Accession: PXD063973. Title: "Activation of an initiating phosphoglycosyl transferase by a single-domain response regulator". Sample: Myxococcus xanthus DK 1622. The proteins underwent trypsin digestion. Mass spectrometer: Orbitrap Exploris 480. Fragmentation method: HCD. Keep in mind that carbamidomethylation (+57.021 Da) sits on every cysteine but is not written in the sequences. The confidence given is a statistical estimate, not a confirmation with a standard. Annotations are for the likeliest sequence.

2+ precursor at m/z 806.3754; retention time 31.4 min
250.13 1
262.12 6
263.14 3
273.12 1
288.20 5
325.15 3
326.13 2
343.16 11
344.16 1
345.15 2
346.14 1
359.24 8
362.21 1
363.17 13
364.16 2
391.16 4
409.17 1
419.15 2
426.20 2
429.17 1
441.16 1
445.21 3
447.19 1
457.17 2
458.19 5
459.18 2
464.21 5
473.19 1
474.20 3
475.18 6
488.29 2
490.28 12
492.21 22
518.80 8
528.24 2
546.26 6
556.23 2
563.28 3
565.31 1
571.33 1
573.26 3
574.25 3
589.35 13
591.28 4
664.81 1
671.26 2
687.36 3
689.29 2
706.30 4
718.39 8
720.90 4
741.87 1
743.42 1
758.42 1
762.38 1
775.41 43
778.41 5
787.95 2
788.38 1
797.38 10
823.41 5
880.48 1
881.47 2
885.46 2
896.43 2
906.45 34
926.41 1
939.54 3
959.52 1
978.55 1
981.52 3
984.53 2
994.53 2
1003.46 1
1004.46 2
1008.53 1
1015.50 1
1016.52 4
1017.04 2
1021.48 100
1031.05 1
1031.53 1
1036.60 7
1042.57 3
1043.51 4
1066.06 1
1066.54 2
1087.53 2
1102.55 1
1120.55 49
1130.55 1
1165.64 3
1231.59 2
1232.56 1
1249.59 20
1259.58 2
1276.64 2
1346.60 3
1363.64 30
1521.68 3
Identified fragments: y2 = 288.20 | y3 = 359.24 | y4 = 490.28 | y5 = 589.35 | y6 = 718.39 | y7 = 775.41 | y8 = 906.45 | y9 = 1021.48 | y10 = 1120.55 | y11 = 1249.59 | y12 = 1363.64 | b3 = 363.17 | b4 = 492.21 | b5 = 591.28 | b6 = 706.30 | y9-H2O = 1003.46 | y9-NH3 = 1004.46 | y11-H2O = 1231.59 | y11-NH3 = 1232.56 | y12-NH3 = 1346.60 | b3-NH3 = 346.14 | b4-H2O = 474.20 | b4-NH3 = 475.18 | b5-H2O = 573.26 | b5-NH3 = 574.25 | a4 = 464.21 | a5 = 563.28 | prec-H2O++ = 797.38 | int(FN) = 262.12 | int(NEV-H2O) = 325.15 | int(NEV) = 343.16 | int(FNE) = 391.16 | int(NEVD) = 458.19
Best hit: TFNEVDMGEVMALR (confidence 0.99)
Formula: C68H110N18O23S2 | Theoretical neutral mass: 1610.7433 Da | Precursor error: -4.4 ppm | Intensity explained: 75% | Bonds covered: 11 of 13 | Protein match: Dihydrolipoyllysine-residue succinyltransferase component of 2-oxoglutarate dehydrogenase complex (sucB, Q1CZK2) | Observed mass: 1610.736 Da